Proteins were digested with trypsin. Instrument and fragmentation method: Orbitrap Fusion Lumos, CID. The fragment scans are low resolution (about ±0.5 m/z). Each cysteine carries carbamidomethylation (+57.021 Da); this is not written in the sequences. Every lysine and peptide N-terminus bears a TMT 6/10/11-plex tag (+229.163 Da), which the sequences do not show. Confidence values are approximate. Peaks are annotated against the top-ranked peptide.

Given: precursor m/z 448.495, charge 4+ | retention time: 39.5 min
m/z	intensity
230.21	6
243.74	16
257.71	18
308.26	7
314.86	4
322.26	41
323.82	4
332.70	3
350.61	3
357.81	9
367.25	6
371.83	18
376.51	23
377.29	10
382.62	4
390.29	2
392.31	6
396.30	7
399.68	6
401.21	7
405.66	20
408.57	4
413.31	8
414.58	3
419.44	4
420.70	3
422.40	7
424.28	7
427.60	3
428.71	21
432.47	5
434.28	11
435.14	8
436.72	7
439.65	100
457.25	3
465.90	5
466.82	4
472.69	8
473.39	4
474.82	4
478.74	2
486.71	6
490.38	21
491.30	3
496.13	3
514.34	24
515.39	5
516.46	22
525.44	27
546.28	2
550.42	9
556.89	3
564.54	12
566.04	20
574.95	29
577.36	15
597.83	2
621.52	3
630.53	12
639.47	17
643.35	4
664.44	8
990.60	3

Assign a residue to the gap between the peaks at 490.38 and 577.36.
Delta = 86.98; match: serine (S) (residue mass 87.03).

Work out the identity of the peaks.
y2 +NK 490.38, y3 +S 577.36, y4 +S 664.44, y4++ 332.70, y5++ +H 401.21, y6++ +F 474.82, y7++ +T 525.44, y8++ +V 574.95, y9++ +E 639.47, b2 +FH 514.34, b2++ 257.71, b3 +E 643.35, b3++ 322.26, b4++ +V 371.83, b5++ +T 422.40, b6 +F 990.60, b7++ +H 564.54, b8+++ +S 405.66, y7-H2O++ 516.46, y8-H2O++ 566.04, y9-H2O++ 630.53, b5-H2O++ 413.31, b10+++ or y10+++ 472.69, y2 M+1 491.30, b2 M+1 515.39

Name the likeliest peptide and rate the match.
FHEVTFHSSNK
Est. probability: 0.99

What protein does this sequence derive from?
Retroelement silencing factor 1 (RESF1, Q9HCM1), residues 1299 to 1309.

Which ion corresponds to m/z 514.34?
m/z 514.34 represents b2, namely the first 2 residues (FH), charge 1+.